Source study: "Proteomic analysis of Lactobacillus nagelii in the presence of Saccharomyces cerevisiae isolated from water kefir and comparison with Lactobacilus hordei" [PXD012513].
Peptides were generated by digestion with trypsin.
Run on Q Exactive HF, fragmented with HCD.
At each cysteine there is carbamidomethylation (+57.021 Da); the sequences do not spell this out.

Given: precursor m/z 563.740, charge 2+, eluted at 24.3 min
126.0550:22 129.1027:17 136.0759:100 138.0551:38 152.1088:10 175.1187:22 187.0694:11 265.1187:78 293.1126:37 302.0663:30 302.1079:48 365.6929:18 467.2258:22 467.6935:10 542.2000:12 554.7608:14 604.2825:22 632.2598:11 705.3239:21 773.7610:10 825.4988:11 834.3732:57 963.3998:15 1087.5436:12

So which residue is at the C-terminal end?
Arginine (R).

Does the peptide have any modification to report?
The answer is no.

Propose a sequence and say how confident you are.
YEETHYER (90%)

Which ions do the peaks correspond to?
136.0759 -> imm(Y) | 175.1187 -> y1 | 265.1187 -> a2 | 293.1126 -> b2 | 467.2258 -> y3 | 604.2825 -> y4 | 705.3239 -> y5 | 834.3732 -> y6

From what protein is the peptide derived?
SAM-dependent methyltransferase (BSQ49_07845, A0A3S6QQ27, Liquorilactobacillus hordei), residues 194 to 201.

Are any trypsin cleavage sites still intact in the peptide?
Missed sites: 0.

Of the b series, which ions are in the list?
b2.